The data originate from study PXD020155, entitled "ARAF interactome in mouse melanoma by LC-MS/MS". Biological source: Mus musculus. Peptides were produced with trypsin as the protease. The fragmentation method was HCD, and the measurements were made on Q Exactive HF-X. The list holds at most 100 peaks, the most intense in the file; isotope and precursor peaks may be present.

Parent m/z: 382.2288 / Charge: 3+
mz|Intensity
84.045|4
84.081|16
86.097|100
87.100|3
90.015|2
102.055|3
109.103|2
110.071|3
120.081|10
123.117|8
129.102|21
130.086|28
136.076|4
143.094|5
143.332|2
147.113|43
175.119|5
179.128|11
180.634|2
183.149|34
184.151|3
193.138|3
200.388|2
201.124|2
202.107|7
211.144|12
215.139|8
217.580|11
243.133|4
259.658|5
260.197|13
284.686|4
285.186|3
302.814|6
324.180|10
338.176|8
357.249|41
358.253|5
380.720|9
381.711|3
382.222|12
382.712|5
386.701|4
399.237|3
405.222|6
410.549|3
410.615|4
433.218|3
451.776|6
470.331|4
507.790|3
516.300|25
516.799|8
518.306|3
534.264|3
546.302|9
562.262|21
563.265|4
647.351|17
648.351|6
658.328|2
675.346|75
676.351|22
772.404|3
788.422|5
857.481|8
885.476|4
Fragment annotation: [(147.113, "y1"), (260.197, "y2"), (357.249, "y3"), (179.128, "y3²⁺"), (470.331, "y4"), (451.776, "y7²⁺"), (516.300, "y8²⁺"), (243.133, "b2"), (399.237, "b3"), (546.302, "b4"), (675.346, "b5"), (338.176, "b5²⁺"), (788.422, "b6"), (885.476, "b7"), (129.102, "y1-H2O"), (130.086, "y1-NH3"), (507.790, "y8-NH3²⁺"), (215.139, "a2"), (518.306, "a4"), (647.351, "a5"), (857.481, "a7"), (183.149, "int. IP-CO"), (211.144, "int. IP"), (433.218, "int. ERF"), (562.262, "int. ERFE"), (84.045, "immonium E-H2O"), (84.081, "immonium K-NH3"), (86.097, "immonium L/I"), (102.055, "immonium E"), (120.081, "immonium F"), (87.100, "immonium L/I M+1"), (184.151, "int. IP-CO M+1"), (358.253, "y3 M+1"), (516.799, "y8²⁺ M+1"), (563.265, "int. ERFE M+1"), (648.351, "a5 M+1"), (676.351, "b5 M+1")]
First choice: LERFEIPIK 99%
Modifications: none
Calculated monoisotopic mass: 1143.6652 Da
Error: -0.5 ppm
Matched intensity: 81%
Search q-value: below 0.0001
Protein match: Long-chain-fatty-acid--CoA ligase 4 (Acsl4, Q9QUJ7)
Taxon: Mus musculus
Measured neutral mass: 1143.665 Da
Order taken from the database: none